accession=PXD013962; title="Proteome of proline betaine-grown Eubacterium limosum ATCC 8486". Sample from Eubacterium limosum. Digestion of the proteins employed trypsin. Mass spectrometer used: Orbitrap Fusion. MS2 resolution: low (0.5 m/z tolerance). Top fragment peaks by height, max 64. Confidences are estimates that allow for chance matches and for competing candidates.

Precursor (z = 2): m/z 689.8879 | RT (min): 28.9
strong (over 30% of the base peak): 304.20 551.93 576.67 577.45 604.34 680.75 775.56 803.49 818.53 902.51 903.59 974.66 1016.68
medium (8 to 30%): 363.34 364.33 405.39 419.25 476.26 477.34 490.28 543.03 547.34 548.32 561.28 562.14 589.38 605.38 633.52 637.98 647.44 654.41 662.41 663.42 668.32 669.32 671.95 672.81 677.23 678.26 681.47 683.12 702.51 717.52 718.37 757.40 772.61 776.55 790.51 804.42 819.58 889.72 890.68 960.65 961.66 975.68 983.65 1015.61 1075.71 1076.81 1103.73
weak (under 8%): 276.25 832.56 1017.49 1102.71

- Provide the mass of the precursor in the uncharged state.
  1377.761 Da, calculated as (m/z − 1.00728) × 2.

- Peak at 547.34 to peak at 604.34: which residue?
  The step is 57.00; glycine (G) has residue mass 57.02 and matches it.

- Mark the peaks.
  604.34  y6
818.53  y8
551.93  y11++
974.66  y10
1016.68  b10
680.75  parent-H2O++
775.56  b7
363.34  y3
1075.71  a11
561.28  b5
819.58  y8 isotope
476.26  y4
605.38  y6 isotope
717.52  y7
547.34  y5
662.41  b6
975.68  y10 isotope
1103.73  b11
633.52  y12++
776.55  b7 isotope
405.39  b3
562.14  b5 isotope
276.25  y2
1017.49  b10 isotope
832.56  b8
1102.71  y11

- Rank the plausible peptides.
  LYQGVTLGALSTR, 99%

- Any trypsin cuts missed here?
  The peptide contains none.

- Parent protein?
  Serine acetyltransferase (B2M23_19500, A0AAC9QXW5), residues 221 to 233 (shared; other genes: 1).

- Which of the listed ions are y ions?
  y2, y3, y4, y5, y6, y7, y8, y10, y11 and y12.